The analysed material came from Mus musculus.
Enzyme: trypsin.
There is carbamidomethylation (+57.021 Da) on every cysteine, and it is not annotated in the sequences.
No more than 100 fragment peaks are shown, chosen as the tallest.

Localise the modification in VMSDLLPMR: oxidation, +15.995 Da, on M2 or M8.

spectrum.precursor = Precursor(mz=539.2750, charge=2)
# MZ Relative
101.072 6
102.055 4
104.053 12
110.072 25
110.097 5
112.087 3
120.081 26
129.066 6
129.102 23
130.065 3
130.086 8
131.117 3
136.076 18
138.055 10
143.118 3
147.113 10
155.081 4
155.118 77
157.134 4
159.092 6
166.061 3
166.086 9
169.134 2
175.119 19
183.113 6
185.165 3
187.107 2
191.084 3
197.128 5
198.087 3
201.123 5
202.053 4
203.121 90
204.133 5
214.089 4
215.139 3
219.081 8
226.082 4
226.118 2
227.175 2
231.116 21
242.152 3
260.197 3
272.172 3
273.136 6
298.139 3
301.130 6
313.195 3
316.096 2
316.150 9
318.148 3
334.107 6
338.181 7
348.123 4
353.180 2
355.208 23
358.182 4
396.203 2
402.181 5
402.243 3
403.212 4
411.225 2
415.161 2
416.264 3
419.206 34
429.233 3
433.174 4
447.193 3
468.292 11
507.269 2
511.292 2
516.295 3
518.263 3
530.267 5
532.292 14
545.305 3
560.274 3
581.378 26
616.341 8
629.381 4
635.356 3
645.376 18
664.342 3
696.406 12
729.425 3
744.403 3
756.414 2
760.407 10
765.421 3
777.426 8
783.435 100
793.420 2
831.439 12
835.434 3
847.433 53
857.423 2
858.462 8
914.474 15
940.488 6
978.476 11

The site turns out to be M8: VMSDLLPM(ox)R. b2 at 231.116, y3 at 419.206 and y7 at 847.433: consistent with M8, not with M2.

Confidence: 0.99
Ion assignments: 104.053 (immonium M); 112.087 (immonium R-NH3); 175.119 (y1); 203.121 (a2); 231.116 (b2); 298.139 (int(SDL-H2O)); 316.096 (int(MSD-H2O)); 316.150 (int(SDL)); 318.148 (b3); 334.107 (int(MSD)); 355.208 (y3-CH4SO); 358.182 (int(LPM(ox))); 402.181 (y3-NH3); 415.161 (b4-H2O); 419.206 (y3); 429.233 (int(SDLL)); 433.174 (b4); 447.193 (int(MSDL)); 468.292 (y4-CH4SO); 530.267 (prec-H2O²⁺); 532.292 (y4); 581.378 (y5-CH4SO); 645.376 (y5); 696.406 (y6-CH4SO); 760.407 (y6); 783.435 (y7-CH4SO); 847.433 (y7); 914.474 (y8-CH4SO); 978.476 (y8)